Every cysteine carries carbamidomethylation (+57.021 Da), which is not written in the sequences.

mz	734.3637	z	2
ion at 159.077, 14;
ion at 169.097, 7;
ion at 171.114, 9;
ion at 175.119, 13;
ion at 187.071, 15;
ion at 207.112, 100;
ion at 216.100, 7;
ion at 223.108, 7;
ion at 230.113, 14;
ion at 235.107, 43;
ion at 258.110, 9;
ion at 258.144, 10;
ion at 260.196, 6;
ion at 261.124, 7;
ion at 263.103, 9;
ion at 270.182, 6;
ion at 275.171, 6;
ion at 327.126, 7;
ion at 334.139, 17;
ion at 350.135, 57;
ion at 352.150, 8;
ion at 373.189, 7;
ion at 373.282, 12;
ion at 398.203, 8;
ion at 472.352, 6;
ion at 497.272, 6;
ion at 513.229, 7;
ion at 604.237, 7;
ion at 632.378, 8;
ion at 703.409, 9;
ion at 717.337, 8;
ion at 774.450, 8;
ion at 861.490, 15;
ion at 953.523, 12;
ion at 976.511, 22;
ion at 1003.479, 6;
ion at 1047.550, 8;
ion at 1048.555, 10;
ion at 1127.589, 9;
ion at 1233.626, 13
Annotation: [(260.196, "y2 +IK"), (373.282, "y3 +I"), (472.352, "y4 +V"), (632.378, "y5 +C"), (703.409, "y6 +A"), (774.450, "y7 +A"), (861.490, "y8 +S"), (976.511, "y9 +N(deam)"), (1047.550, "y10 +A"), (1233.626, "y12 +DA"), (235.107, "b2 +SF"), (350.135, "b3 +D"), (207.112, "a2"), (159.077, "internal SA"), (187.071, "internal DA"), (230.113, "internal SAA"), (258.110, "internal DAA"), (263.103, "internal FD"), (334.139, "internal FDA"), (373.189, "internal CVI"), (1048.555, "y10 isotope")]
Potential peptides: {"SFDAAN(deam)SAACVIIK": 0.99}
PTMs: deamidation on N6
Intensity explained: 73%
Backbone bonds with an ion: 11 of 13
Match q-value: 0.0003
Protein: Bifunctional purine biosynthesis protein PurH (purH, Q1LRB3)
Location: 271-284
Organism: Cupriavidus metallidurans

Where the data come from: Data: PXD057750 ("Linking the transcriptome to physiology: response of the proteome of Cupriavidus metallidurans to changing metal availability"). Organism(s): Cupriavidus metallidurans CH34. Experimental condition: medium: Tris-buffered mineral salt medium with sodium gluconate. Cleavage enzyme: trypsin. The peptide ions were fragmented by HCD; the mass spectrometer was Orbitrap Exploris 480.